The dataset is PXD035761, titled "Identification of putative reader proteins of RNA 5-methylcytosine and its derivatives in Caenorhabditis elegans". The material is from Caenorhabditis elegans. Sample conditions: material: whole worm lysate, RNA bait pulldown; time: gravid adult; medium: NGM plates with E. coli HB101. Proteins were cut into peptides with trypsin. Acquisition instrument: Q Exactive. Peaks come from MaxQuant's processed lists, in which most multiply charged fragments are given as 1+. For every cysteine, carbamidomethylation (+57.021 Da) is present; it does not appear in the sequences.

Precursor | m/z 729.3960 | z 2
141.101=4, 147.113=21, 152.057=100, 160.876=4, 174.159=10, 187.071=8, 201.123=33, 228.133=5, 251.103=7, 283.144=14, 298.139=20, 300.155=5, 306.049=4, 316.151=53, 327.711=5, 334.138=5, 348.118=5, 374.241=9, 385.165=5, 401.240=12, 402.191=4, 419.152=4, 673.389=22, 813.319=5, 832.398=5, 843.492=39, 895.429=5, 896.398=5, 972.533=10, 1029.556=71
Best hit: LSDIGEGIAEVQVK (confident)
Modifications: none | Source protein: Lipoamide acyltransferase component of branched-chain alpha-keto acid dehydrogenase complex, mitochondrial (dbt-1, Q23571) | Protein positions: 35-48 | Organism: Caenorhabditis elegans | Measured neutral mass: 1456.777 Da | Order taken from the database: L1-S2, G7-I8, A9-V11, Q12-V13
Peak annotations:
147.113,y1
374.241,y3
673.389,y6
843.492,y8
972.533,y9
1029.556,y10
201.123,b2
316.151,b3
298.139,b3-18
187.071,GE internal
228.133,VQ internal
300.155,IGE internal